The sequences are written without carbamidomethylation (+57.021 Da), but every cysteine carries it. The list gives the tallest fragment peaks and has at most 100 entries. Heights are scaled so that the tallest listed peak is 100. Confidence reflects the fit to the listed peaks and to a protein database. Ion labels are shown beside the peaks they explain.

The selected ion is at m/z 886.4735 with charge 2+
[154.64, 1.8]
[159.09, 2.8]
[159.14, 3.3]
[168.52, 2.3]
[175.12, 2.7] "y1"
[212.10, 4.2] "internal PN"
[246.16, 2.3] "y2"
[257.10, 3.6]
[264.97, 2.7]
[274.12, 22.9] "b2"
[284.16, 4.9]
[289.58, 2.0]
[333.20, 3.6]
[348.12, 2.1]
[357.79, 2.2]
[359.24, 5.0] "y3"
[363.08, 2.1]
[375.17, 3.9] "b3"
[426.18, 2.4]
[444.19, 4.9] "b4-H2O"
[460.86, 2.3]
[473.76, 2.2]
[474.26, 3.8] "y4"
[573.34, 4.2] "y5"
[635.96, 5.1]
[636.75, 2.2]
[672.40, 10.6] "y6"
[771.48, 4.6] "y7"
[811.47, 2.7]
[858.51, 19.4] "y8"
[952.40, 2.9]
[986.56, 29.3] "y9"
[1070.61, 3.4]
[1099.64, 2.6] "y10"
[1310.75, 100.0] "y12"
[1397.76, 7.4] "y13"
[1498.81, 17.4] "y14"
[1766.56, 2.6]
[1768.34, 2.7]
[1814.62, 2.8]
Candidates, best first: {"LCTSPNIQSVVVDIAR": "99%"}
Calculated mass: 1770.9298 Da | Error: +1.5 ppm | Matched intensity: 79% | Protein's organism: Caenorhabditis elegans | Stretches of unproven order: L1-C2, P5-N6

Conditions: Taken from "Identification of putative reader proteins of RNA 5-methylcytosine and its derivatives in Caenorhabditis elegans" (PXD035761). The sample originates from Caenorhabditis elegans. Experimental condition: material: whole worm lysate, RNA bait pulldown; time: gravid adult; medium: NGM plates with E. coli HB101. The sample was digested using trypsin. The instrument in this experiment was Q Exactive. These are deconvoluted peaks, so an ion of higher charge, the precursor included, can appear at its 1+ m/z.